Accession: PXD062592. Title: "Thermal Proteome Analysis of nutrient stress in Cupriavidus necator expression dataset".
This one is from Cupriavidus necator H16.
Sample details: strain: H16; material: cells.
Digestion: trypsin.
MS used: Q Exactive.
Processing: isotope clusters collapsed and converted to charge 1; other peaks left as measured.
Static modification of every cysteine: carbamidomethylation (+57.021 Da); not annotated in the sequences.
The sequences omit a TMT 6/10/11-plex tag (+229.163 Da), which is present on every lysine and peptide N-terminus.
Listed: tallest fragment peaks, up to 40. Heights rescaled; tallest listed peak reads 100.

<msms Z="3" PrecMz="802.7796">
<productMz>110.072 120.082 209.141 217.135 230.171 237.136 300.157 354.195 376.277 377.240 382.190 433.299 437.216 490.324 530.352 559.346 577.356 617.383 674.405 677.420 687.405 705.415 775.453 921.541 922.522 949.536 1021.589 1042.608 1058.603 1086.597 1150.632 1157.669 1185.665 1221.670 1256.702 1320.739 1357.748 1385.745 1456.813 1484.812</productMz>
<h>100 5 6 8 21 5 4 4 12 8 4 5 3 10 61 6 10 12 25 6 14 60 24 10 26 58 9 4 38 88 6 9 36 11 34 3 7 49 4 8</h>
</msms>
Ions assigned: 110.072 [imm. H], 120.082 [imm. F], 209.141 [internal-HV-28], 230.171 [tag ion], 237.136 [internal-HV], 300.157 [internal-VAE], 376.277 [y1], 377.240 [b1], 382.190 [internal-PFH], 433.299 [y2], 437.216 [internal-HVAE], 490.324 [b2], 530.352 [y3], 559.346 [b3-18], 577.356 [b3], 617.383 [y4], 674.405 [y5], 677.420 [a4], 687.405 [b4-18], 705.415 [b4], 775.453 [y6], 921.541 [a6], 922.522 [y7], 949.536 [b6], 1021.589 [y8], 1058.603 [a7], 1086.597 [b7], 1150.632 [y9], 1157.669 [a8], 1185.665 [b8], 1221.670 [y10], 1256.702 [b9], 1320.739 [y11], 1357.748 [a10], 1385.745 [b10], 1456.813 [a11], 1484.812 [b11]
Peptide call: FLSQPFHVAEVFTGSPGK
How sure: near certain
Mass error: +0.9 ppm; Backbone bonds with an ion: 16 of 17; Species: Cupriavidus necator; Order not fixed by the main ion series: P5-F6